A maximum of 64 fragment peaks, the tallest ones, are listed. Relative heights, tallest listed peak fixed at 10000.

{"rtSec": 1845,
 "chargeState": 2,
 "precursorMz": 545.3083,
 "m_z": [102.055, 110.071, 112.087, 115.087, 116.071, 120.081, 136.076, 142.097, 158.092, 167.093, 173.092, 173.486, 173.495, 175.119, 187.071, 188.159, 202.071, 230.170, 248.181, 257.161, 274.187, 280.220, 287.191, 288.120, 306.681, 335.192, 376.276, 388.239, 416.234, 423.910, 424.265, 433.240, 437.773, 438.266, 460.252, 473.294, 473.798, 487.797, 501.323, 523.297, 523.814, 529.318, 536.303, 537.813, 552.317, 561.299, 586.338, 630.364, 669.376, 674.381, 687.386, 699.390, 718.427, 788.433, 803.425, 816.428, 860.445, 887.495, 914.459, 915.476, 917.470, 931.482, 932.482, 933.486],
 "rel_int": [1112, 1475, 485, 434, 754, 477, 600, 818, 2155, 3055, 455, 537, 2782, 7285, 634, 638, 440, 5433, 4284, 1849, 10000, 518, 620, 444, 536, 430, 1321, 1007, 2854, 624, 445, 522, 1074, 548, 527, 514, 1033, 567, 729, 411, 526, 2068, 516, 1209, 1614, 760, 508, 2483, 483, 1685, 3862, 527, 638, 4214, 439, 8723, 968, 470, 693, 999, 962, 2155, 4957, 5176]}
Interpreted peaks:
y1	175.119
y2	274.187
y4	460.252
y5	561.299
y6	674.381
y7	803.425
b1	287.191
b2	416.234
b3	529.318
b4	630.364
b5	687.386
b6	816.428
y1-NH3	158.092
y2-NH3	257.161
b5-H2O	669.376
a2	388.239
a3	501.323
a6	788.433
parent-H2O++	536.303
int. GE	187.071
int. TGE	288.120
immonium E	102.055
immonium R-NH3	112.087
cleaved tag	230.170
Best candidate: (tmt)-GEITGEVR [0.50]; (tmt)-GELTGEVR [0.50]
These differ only by I and L, which have the same mass.

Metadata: The sample derives from Sus scrofa domesticus. Sample details: strain: Large White; material: myocardial tissue. The peptides come from proteins digested with trypsin. The fragmentation method was HCD, and the measurements were made on Orbitrap Fusion.